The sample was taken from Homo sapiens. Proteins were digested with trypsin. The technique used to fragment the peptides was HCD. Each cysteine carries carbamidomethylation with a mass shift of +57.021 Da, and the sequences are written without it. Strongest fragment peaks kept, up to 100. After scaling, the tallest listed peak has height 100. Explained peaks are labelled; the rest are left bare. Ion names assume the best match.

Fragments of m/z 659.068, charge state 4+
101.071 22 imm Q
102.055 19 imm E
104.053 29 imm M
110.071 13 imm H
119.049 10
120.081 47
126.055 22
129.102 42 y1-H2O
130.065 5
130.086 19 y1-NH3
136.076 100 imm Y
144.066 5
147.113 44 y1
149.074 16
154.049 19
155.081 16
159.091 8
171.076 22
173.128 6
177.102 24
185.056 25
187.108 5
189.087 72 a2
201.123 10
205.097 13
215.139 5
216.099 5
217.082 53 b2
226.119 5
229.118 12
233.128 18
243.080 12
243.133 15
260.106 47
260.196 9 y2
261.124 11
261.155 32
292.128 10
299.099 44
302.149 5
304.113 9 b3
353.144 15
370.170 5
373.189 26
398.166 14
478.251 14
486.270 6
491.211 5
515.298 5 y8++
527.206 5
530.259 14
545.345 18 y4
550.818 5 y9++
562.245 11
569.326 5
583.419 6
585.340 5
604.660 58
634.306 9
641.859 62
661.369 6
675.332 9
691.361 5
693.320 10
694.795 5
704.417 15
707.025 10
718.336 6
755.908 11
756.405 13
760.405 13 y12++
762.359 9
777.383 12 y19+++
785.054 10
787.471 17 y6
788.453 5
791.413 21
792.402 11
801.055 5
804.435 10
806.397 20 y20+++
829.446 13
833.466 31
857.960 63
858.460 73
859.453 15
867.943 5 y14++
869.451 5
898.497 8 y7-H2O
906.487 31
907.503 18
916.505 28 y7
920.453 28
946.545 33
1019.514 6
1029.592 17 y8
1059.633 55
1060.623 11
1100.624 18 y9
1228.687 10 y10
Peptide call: SESPDHM[+15.9949]VSQYQQALEEIERLK
Confidence: 0.99
Calculated monoisotopic mass: 2632.2439 Da; Share of listed intensity explained: 32%; From protein: MORC family CW-type zinc finger protein 3 (MORC3, Q14149); Protein positions: 763-784; Observed mass: 2632.243 Da; Stretches of unproven order: S1-E2, P4-V8, S9-Q10, Y11-Q12, E17-I18, E19-R20